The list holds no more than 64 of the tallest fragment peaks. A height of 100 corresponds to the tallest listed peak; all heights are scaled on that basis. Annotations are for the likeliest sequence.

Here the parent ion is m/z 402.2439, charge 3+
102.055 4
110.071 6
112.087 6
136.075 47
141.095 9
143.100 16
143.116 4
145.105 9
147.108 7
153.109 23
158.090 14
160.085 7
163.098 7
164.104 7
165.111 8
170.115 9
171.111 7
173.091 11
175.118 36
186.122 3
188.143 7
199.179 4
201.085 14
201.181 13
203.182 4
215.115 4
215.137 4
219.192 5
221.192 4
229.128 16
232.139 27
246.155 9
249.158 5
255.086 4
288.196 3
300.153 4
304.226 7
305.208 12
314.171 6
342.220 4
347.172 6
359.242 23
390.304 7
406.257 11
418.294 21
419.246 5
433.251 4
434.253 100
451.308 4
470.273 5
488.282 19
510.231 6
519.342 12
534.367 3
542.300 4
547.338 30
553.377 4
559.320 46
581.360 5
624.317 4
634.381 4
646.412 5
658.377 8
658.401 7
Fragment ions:
* 102.055 = imm. E
* 112.087 = imm. R-NH3
* 143.116 = int. VA-CO
* 158.090 = y1-NH3
* 171.111 = int. VA
* 173.091 = int. AE-CO
* 175.118 = y1
* 201.085 = int. AE
* 229.128 = y2-NH3
* 246.155 = y2
* 300.153 = int. VAE
* 314.171 = int. AEI
* 359.242 = y3
* 406.257 = a1
* 434.253 = b1
* 470.273 = y4-H2O
* 488.282 = y4
* 519.342 = a2
* 542.300 = y5-NH3
* 547.338 = b2
* 559.320 = y5
* 646.412 = b3
* 658.377 = y6
Matches:
* [+304.2054]-EIVAEIAR [confident, 99%]
Modifications: an iTRAQ 8-plex tag on the N-terminus
Error: -2.6 ppm
Intensity explained: 53%
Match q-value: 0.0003
Organism: Thermococcus eurythermalis
Measured neutral mass: 1203.710 Da
Order not fixed by the main ion series: none

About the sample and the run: The sample was taken from Thermococcus eurythermalis. The sample: strain: A501; material: cells; medium: Thermococcales rich medium; genome: CP008887-CP008888. Peptides were produced with trypsin as the protease. Instrument: TripleTOF 5600.